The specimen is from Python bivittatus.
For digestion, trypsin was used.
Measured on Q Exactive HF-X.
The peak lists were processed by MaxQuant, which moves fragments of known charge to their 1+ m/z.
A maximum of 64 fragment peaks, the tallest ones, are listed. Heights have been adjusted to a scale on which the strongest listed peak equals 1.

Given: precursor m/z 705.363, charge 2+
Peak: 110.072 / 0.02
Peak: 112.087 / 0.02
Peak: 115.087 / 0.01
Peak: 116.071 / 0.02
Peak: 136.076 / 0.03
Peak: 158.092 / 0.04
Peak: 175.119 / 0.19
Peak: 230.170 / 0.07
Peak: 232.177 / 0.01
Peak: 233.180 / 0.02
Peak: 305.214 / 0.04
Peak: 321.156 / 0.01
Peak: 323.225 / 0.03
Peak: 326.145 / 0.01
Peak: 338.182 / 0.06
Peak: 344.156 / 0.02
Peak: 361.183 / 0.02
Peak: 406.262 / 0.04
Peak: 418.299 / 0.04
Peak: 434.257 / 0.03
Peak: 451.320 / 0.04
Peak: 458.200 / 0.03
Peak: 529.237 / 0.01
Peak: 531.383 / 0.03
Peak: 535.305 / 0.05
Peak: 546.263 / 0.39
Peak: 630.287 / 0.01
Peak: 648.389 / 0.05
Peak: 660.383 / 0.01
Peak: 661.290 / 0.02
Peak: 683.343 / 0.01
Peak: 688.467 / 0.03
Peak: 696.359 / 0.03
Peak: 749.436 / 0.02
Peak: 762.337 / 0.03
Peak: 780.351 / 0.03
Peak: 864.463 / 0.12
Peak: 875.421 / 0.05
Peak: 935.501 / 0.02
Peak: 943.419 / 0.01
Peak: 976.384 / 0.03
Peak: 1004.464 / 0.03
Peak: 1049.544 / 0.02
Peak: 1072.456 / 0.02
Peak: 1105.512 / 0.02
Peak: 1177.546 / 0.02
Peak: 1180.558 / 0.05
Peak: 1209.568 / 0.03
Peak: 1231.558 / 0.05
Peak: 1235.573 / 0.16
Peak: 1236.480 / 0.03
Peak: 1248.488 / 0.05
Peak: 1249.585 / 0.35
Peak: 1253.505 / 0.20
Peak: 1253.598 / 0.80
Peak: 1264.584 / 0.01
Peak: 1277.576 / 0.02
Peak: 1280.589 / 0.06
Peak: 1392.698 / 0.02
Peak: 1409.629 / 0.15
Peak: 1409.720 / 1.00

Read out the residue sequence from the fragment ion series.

At charge 2+, a precursor m/z of 705.363 gives a neutral mass of 1408.711 Da.

We read the y series from the C-terminus, starting from water plus a proton (19.018):
y1 175.119: +156.101 = R
y 361.183: +186.064 = a gap, perhaps W, or A + D, or E + G
y 546.263: +185.080 = a gap, perhaps A + N, or G + Q
y 661.290: +115.027 = D
y 762.337: +101.047 = T
y 875.421: +113.084 = L/I
y 1004.464: +129.043 = E
Last y ion to whole peptide (MH+): 405.25 = T with the terminal +304.21

Here is the b series, read from the N-terminus and starting from a proton (1.007):
b1 406.262: +405.255 = T with the terminal +304.21
b2 535.305: +129.043 = E
b3 648.389: +113.084 = L/I
b4 749.436: +101.047 = T
b5 864.463: +115.027 = D
b6 935.501: +71.038 = A
b7 1049.544: +114.043 = N
From the last b ion up to MH+ less water: 342.16 = a gap, perhaps R + W

That gives [+304.2071]-TELTDAN[186.064]R; these steps do not settle the rest. L is written for L/I.

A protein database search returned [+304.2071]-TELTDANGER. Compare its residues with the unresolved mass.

GE accounts for the 186.064 gap (calc. 186.064).
The whole peptide comes to 1408.712 Da, against 1408.711 measured.

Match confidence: 99%
Ion assignments: precursor = 1409.720 | y5 = 546.263 | y1 = 175.119 | b5 = 864.463 | y8 = 875.421 | b2 = 535.305 | b3 = 648.389 | y1-NH3 = 158.092 | whole tag = 305.214 | b1 = 406.262 | y9 = 1004.464 | y7 = 762.337 | precursor-H2O++ = 696.359 | y4-NH3 = 458.200 | b4 = 749.436 | y3-NH3 = 344.156 | immonium R-NH3 = 112.087 | b7 = 1049.544 | b6 = 935.501 | y6 = 661.290 | y3 = 361.183 | y5-NH3 = 529.237